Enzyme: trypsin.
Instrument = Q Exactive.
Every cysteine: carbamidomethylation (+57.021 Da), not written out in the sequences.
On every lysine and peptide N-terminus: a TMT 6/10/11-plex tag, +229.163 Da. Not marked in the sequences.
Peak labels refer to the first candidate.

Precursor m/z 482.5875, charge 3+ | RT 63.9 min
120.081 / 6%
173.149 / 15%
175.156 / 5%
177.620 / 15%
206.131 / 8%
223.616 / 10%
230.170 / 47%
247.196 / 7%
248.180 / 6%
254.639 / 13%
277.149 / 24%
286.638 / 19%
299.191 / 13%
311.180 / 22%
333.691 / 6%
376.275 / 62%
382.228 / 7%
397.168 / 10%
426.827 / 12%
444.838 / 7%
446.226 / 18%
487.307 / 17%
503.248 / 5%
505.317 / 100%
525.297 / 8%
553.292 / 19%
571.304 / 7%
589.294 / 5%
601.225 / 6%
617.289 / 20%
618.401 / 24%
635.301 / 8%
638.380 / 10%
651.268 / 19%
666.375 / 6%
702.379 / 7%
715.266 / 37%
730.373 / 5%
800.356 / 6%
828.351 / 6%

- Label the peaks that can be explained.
  - y1 +K, 376.275
- y2 +E, 505.317
- y3 +L, 618.401
- y7(2+), 525.297
- b1 +S[Phospho], 397.168
- b3 +M[Oxidation]G, 601.225
- b4 +N, 715.266
- b5 +L, 828.351
- y2-18, 487.307
- b2-98, 446.226
- b3-98, 503.248
- b4-98, 617.289
- b4-64, 651.268
- b5-98, 730.373
- a5, 800.356
- tag ion, 230.170

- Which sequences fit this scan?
  S[Phospho]M[Oxidation]GNLLEK, 99%

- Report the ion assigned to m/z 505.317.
  Assignment for m/z 505.317: y2, i.e. the last 2 residues (EK), charge 1+.